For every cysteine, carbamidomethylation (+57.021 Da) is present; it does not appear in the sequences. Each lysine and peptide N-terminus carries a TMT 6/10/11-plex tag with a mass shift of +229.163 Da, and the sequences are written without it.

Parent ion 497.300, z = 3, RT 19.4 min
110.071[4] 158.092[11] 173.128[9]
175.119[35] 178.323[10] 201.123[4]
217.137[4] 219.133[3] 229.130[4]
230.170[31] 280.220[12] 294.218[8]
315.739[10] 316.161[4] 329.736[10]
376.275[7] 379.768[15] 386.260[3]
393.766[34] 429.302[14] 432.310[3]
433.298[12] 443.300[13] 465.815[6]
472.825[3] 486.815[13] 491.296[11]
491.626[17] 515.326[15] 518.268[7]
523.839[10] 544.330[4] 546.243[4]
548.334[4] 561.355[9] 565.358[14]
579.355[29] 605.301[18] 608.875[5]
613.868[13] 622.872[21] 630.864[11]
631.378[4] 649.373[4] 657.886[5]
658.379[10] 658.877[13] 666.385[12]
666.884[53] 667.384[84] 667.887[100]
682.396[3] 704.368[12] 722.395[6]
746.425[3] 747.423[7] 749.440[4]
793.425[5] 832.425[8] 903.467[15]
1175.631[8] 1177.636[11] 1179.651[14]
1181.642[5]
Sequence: KAQVSGQSAR
Confidence in the match: confident
Other candidates: n/a
PTMs: only the fixed ones
Bond coverage: 9 of 9
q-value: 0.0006
Neutral mass: 1488.878 Da
Ions assigned: y1-17 (158.092) | y1 (175.119) | y2-17 (229.130) | tag ion (230.170) | b1^2 (294.218) | y3-17 (316.161) | b2^2 (329.736) | b3^2 (393.766) | b4^2 (443.300) | b5^2 (486.815) | parent-18^3 (491.296) | parent-17^3 (491.626) | b6^2 (515.326) | y5 (518.268) | b7^2 (579.355) | y6 (605.301) | b8-18^2 (613.868) | b8^2 (622.872) | y7 (704.368) | y8 (832.425) | y9 (903.467)

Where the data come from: The sample was prepared from Homo sapiens. Sample conditions: material: cultured cells. Digestion of the proteins employed trypsin. Fragmentation: HCD; instrument: Orbitrap Fusion Lumos.